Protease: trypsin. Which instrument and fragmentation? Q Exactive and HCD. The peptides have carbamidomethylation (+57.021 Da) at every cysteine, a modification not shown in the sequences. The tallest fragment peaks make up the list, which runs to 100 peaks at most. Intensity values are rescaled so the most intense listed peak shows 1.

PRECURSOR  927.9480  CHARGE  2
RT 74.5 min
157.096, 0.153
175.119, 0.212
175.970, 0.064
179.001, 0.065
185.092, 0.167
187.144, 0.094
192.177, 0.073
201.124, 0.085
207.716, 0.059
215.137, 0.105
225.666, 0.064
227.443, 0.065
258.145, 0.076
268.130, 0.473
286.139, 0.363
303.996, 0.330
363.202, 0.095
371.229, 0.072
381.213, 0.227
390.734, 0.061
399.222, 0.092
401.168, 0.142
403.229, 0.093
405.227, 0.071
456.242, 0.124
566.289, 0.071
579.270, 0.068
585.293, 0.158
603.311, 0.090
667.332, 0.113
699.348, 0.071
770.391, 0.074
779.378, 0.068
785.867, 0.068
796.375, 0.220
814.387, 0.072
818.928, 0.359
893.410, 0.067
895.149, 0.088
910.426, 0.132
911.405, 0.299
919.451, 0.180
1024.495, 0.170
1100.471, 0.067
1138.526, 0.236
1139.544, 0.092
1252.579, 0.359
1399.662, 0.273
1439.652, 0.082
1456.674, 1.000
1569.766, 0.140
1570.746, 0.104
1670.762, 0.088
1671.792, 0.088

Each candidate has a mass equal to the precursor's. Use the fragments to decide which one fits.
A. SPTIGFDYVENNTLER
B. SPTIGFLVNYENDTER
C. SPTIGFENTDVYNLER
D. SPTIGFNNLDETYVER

Answer D: SPTIGFNNLDETYVER.

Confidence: 99%
Interpreted peaks: 1456.67 (y12); 268.13 (b3-H2O); 286.14 (b3); 1252.58 (y10); 911.41 (y7); 1399.66 (y11); 1138.53 (y9); 381.21 (b4-H2O); 796.38 (y6); 175.12 (y1); 919.45 (p-NH3^2+); 1024.50 (y8); 185.09 (b2); 585.29 (b6-H2O); 157.10 (a2); 1569.77 (y13); 456.24 (b5); 667.33 (y5); 215.14 (internal-TI); 187.14 (internal-TI-CO); 403.23 (y3); 399.22 (b4); 603.31 (b6); 1439.65 (y12-NH3); 258.15 (a3); 371.23 (a4); 814.39 (b8-NH3); 566.29 (y4); 699.35 (b7-H2O); 893.41 (y7-H2O)